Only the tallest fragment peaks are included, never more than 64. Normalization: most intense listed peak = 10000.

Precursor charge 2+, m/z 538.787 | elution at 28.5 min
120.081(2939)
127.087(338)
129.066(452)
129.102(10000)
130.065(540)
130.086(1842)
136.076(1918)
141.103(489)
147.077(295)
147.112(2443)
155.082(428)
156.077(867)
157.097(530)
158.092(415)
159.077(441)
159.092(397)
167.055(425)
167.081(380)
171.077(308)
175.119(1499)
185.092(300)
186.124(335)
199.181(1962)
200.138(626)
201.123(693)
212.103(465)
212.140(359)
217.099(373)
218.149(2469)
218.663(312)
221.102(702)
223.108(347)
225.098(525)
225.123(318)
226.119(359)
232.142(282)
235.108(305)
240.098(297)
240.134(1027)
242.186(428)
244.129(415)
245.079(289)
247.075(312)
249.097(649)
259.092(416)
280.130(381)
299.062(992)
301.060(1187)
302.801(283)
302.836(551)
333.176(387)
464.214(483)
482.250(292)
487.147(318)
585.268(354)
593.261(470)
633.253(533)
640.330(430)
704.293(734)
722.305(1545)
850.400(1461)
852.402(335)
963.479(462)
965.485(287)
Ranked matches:
* LLKEEMDAK [99%]
Modifications: none
Formula: C46H81N11O16S
Theoretical neutral mass: 1075.5583 Da
Bond coverage: 8 of 8
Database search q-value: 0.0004
Neutral mass: 1075.559 Da
Fragment annotation: 129.10 = y1-18, 218.15 = y2, 147.11 = y1, 199.18 = a2, 130.09 = y1-17, 722.31 = y6, 850.40 = y7, 704.29 = y6-18, 201.12 = y2-17, 200.14 = y2-18, 464.21 = y4, 593.26 = y5, 963.48 = y8, 333.18 = y3, 482.25 = y8(2+)

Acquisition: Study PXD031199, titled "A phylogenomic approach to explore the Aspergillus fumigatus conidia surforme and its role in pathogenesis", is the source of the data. The proteins had been digested by trypsin. Which instrument? Q Exactive HF.